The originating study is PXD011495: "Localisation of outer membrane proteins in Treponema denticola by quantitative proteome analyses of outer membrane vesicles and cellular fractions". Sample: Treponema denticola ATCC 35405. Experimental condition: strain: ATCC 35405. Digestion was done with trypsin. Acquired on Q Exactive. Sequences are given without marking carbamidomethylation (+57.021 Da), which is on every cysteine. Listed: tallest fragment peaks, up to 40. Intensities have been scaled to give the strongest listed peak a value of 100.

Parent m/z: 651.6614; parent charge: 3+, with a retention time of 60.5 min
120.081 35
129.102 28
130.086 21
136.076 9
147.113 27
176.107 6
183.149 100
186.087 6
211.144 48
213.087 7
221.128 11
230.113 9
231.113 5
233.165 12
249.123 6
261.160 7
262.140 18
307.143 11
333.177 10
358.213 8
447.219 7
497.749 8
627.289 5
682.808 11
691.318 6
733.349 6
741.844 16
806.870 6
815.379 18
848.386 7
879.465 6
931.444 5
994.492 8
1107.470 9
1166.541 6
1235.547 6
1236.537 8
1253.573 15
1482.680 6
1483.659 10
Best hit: IPIFTQSGDDRYLNADK - high
Modifications: none | Calculated mass: 1951.9640 Da | Matched intensity: 88% | From protein: methylaspartate ammonia-lyase (TDE_2235, Q73KI3) | Residues: 167-183 | Organism: Treponema denticola
Annotation:
mz,ion
147.113,y1
262.140,y2
333.177,y3
447.219,y4
879.465,y7
994.492,y8
497.749,y8++
1166.541,y10
1253.573,y11
627.289,y11++
691.318,y12++
1482.680,y13
741.844,y13++
815.379,y14++
211.144,b2
129.102,y1-H2O
130.086,y1-NH3
1236.537,y11-NH3
682.808,y12-NH3++
806.870,y14-NH3++
183.149,a2
186.087,internal NA
221.128,internal FT-CO
230.113,internal TQ
231.113,internal FT-H2O
233.165,internal IF-CO
249.123,internal FT
261.160,internal IF
358.213,internal PIF
120.081,imm F
136.076,imm Y